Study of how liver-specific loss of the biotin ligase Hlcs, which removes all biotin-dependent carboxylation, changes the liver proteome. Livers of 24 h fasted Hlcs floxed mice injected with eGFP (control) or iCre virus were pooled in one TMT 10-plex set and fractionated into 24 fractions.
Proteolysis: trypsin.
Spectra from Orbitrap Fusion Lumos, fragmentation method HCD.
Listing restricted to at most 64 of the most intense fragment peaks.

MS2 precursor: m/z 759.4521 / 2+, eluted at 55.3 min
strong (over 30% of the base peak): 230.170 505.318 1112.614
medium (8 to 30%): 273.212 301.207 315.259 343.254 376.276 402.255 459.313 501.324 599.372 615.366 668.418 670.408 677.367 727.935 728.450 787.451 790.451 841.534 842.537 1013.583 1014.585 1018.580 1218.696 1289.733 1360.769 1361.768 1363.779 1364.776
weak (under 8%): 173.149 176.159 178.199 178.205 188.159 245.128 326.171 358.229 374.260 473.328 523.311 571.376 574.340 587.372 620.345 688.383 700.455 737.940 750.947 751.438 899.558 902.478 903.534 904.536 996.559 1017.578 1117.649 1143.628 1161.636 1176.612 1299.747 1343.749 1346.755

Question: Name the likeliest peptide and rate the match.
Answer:
- [TMT6plex]-ATVNLLGDEK[TMT6plex] [very high, 99%]

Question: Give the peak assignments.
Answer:
- intact tag, 230.170
- a1, 273.212
- b1, 301.207
- a2, 374.260
- y1, 376.276
- b2, 402.255
- a3, 473.328
- b3, 501.324
- y2, 505.318
- a4, 587.372
- b4, 615.366
- y3, 620.345
- y4, 677.367
- a5, 700.455
- b5, 728.450
- y5, 790.451
- b6, 841.534
- y6, 903.534
- b8-NH3, 996.559
- b8, 1013.583
- y7, 1017.578

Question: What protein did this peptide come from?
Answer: Receptor expression-enhancing protein (Reep5, G3X8R0), residues 177 to 186.

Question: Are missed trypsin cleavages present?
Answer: Missed sites: 0.